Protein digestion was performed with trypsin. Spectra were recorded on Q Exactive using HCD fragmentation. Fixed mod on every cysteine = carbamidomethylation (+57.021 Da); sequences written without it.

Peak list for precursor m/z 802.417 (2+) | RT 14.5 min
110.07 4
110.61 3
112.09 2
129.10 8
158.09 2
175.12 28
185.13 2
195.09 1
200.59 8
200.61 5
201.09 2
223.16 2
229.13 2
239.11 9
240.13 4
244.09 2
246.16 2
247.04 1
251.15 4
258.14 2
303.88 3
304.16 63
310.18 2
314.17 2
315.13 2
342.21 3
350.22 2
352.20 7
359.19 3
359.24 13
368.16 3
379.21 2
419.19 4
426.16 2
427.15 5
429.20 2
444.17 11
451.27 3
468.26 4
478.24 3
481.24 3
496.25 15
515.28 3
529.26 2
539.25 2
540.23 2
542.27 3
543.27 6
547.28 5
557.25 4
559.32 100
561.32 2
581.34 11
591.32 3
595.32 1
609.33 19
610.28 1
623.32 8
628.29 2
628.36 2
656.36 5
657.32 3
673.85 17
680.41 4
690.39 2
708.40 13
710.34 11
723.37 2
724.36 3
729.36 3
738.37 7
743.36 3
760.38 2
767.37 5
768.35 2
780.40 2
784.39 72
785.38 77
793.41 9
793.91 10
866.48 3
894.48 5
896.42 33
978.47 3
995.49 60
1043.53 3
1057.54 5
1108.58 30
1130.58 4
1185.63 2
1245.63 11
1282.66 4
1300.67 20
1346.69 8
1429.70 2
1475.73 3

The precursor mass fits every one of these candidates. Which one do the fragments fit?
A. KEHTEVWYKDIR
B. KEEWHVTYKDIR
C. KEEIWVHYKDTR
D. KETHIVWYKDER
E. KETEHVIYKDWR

Option D. Matched b and y ions stand at 10 for A, 8 for B, 9 for C, 24 for D and 11 for E.

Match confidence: 0.99
Fragment matches: {"imm H": 110.07, "imm R-NH3": 112.09, "y1-NH3": 158.09, "y1": 175.12, "internal-HI-CO": 223.16, "internal-TH": 239.11, "b2-H2O": 240.13, "internal-HI": 251.15, "b2": 258.14, "y2": 304.16, "internal-HIV": 350.22, "internal-THI": 352.20, "b3": 359.19, "internal-ETH": 368.16, "y3": 419.19, "internal-THIV": 451.27, "a4": 468.26, "b4-H2O": 478.24, "internal-ETHI": 481.24, "b4": 496.25, "y4": 547.28, "a5": 581.34, "b5-H2O": 591.32, "b5": 609.33, "y9^2": 623.32, "y10^2": 673.85, "a6": 680.41, "b6-H2O": 690.39, "b6": 708.40, "y5": 710.34, "y11-H2O^2": 729.36, "y11^2": 738.37, "precursor-H2O^2": 793.41, "precursor-NH3^2": 793.91, "a7": 866.48, "b7": 894.48, "y6": 896.42, "y7-NH3": 978.47, "y7": 995.49, "b8": 1057.54, "y8": 1108.58, "b9": 1185.63, "y9": 1245.63, "b10-H2O": 1282.66, "b10": 1300.67, "y10": 1346.69, "b11": 1429.70, "y11": 1475.73}